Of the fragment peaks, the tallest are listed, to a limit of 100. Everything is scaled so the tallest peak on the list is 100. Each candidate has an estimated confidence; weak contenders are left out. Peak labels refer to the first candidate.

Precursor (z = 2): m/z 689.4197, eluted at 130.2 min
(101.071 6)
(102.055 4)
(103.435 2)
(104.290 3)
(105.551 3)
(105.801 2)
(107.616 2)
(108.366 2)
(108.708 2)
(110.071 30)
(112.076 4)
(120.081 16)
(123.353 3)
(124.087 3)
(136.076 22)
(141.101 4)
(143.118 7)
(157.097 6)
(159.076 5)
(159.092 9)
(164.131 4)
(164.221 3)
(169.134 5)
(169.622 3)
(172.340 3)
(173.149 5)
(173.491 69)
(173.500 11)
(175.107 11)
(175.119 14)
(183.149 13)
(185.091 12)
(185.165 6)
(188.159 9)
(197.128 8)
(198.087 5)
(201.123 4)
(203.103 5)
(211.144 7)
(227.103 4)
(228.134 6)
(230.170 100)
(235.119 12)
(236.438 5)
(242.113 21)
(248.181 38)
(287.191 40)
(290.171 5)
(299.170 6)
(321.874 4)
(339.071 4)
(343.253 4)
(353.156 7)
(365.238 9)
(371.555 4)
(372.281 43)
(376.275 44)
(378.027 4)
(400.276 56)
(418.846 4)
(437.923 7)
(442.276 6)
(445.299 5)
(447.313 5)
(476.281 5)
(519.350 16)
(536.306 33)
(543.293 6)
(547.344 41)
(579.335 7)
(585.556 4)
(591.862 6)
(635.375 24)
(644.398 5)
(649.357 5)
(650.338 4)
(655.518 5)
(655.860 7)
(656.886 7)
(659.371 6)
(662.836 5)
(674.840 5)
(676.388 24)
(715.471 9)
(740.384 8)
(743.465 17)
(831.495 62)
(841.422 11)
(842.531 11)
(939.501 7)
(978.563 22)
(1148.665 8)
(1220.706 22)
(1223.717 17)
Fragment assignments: 230.170: cleaved tag, 831.495: y5, 400.276: b2, 376.275: y1, 372.281: a2, 547.344: b3, 287.191: b1, 536.306: y2, 635.375: y3, 978.563: y6, 743.465: b5, 120.081: immonium F, 519.350: a3, 842.531: b6, 715.471: a5, 644.398: b4
Peptide call: (tmt)-GIFPVVC(cam)K(tmt)
Posterior probability: 0.99
Other candidates: none
Modified residues: a TMT 6/10/11-plex tag on the N-terminus, carbamidomethylation on C7 and a TMT 6/10/11-plex tag on K8 | Share of listed intensity explained: 45% | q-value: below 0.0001 | Taxon: Sus scrofa | Order taken from the database: none

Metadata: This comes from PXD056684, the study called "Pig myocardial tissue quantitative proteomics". The sample was prepared from Sus scrofa domesticus. The sample: strain: Large White; material: myocardial tissue. Enzyme used for proteolysis: trypsin. Fragmentation: HCD; instrument: Orbitrap Fusion.